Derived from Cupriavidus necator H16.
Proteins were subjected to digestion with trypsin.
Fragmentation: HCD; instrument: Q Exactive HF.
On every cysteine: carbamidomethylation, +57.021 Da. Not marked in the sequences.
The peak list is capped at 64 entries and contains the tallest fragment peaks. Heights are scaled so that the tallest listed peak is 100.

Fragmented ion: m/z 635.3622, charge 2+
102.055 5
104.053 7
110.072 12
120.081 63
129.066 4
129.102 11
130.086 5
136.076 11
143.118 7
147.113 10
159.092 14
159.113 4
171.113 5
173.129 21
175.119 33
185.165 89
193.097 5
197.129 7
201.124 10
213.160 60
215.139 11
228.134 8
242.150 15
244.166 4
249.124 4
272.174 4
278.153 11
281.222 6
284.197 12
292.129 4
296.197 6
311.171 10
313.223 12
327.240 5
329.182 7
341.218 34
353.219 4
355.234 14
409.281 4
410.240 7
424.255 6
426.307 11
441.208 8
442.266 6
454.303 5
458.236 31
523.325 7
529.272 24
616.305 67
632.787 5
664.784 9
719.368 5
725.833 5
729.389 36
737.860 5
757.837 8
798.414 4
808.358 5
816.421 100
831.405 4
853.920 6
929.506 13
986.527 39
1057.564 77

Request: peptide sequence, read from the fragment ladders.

Precursor neutral mass is 1268.710 Da (m/z 635.3622, charge state 2+).

y ladder, starting at 19.018 for water plus a proton, read from the C-terminus:
y1 175.119: +156.101 = R
y? 458.236: +283.117 = maybe P + W; order not shown
y? 529.272: +71.036 = A
y? 616.305: +87.033 = S
y? 729.389: +113.084 = L/I
y? 816.421: +87.032 = S
y? 929.506: +113.085 = L/I
y? 986.527: +57.021 = G
y? 1057.564: +71.037 = A
From the end of the y ladder to the whole peptide (MH+): 212.15 = maybe L/I + V; order not shown

b fragments, read from the N-terminus, starting with one proton (1.007):
b2 213.160: +212.153 = maybe L/I + V; order not shown
b3 284.197: +71.037 = A
b4 341.218: +57.021 = G
b5 454.303: +113.085 = L/I

Result: [212.153]AGLSLSA[283.117]R, incomplete where a mass is shown. Each L may be isoleucine.

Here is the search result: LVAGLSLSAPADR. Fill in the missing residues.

The gap of 212.153 is LV, calculated 212.152.
The gap of 283.117 is PAD, calculated 283.117.
Total: 1268.709 Da calculated, 1268.710 Da from the precursor.

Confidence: very strong, 99%
What each peak is: 175.119 y1 +R; 458.236 y4 +PAD; 529.272 y5 +A; 616.305 y6 +S; 729.389 y7 +L; 816.421 y8 +S; 929.506 y9 +L; 986.527 y10 +G; 1057.564 y11 +A; 213.160 b2 +LV; 284.197 b3 +A; 341.218 b4 +G; 454.303 b5 +L; 441.208 y4-NH3; 798.414 y8-H2O; 523.325 b6-H2O; 185.165 a2; 313.223 a4; 426.307 a5; 129.066 int AG; 143.118 int VA-CO; 171.113 int VA; 173.129 int LS-CO; 201.124 int LS; 228.134 int VAG; 242.150 int AGL; 329.182 int AGLS